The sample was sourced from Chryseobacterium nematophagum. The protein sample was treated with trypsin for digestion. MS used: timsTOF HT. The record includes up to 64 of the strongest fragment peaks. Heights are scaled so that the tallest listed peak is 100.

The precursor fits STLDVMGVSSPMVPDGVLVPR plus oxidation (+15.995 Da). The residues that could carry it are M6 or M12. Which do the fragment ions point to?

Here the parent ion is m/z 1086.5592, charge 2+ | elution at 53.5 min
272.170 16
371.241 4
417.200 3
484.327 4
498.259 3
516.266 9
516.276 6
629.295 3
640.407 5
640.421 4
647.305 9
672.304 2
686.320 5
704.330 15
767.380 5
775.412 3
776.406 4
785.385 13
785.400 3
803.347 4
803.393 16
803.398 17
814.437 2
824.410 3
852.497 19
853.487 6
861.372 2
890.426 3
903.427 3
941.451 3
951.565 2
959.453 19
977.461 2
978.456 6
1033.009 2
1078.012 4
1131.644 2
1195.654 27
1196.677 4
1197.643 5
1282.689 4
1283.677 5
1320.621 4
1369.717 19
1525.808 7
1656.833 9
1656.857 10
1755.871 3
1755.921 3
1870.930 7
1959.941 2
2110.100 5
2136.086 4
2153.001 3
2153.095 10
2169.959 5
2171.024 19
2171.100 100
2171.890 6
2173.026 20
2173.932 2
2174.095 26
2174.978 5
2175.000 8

b8 at 803.398, y11 at 1195.654 and y13 at 1369.717 can be matched with the modification on M12, but not with it on M6. Site assignment: M12 (STLDVMGVSSPM(ox)VPDGVLVPR).

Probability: 99%
Fragment matches: 272.17 y2; 371.24 y3; 417.20 b4; 484.33 y4; 498.26 b5-H2O; 516.27 b5; 629.30 b6-H2O; 640.42 y6; 647.31 b6; 686.32 b7-H2O; 704.33 b7; 785.39 b8-H2O; 803.40 b8; 852.50 y8; 890.43 b9; 951.57 y9; 959.45 b10-H2O; 977.46 b10; 1195.65 y11; 1282.69 y12; 1320.62 b13; 1369.72 y13; 1525.81 y15; 1755.92 y17; 1870.93 y18